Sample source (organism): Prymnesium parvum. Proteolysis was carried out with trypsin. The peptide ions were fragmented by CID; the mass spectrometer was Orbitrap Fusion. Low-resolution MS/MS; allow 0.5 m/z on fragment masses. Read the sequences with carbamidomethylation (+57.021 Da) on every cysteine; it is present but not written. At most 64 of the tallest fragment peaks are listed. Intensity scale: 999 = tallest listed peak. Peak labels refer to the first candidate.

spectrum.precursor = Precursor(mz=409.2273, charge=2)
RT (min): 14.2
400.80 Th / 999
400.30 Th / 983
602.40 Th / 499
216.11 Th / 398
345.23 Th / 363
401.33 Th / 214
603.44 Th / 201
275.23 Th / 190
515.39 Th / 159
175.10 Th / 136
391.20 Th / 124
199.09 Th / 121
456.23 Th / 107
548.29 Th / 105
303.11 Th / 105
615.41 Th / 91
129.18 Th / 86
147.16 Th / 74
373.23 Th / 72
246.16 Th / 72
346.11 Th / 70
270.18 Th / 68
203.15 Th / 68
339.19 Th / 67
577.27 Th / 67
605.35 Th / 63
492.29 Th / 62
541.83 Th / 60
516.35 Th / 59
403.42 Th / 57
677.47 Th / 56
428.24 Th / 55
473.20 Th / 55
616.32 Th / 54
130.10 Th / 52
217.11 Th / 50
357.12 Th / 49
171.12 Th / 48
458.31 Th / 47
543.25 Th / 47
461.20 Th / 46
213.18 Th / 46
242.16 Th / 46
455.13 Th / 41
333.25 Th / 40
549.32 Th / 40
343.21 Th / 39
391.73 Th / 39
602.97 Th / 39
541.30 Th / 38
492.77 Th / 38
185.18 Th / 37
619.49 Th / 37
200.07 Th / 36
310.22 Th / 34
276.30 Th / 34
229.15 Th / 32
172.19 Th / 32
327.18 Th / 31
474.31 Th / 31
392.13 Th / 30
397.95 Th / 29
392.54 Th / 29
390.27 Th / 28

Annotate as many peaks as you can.
175.10 is y1, 246.16 is y2, 345.23 is y3, 458.31 is y4, 515.39 is y5, 602.40 is y6, 216.11 is b2, 303.11 is b3, 473.20 is b5, 229.15 is y2-NH3, 327.18 is y3-H2O, 199.09 is b2-NH3, 343.21 is b4-NH3, 456.23 is b5-NH3, 275.23 is a3, 400.30 is precursor-H2O++, 516.35 is y5 iso1

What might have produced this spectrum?
TNSGIVAR
Assignment confidence: high

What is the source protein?
Eukaryotic translation initiation factor 3 subunit K (AB1Y20_002051, A0AB34J9A0), residues 58 to 65.

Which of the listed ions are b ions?
b2, b3 and b5.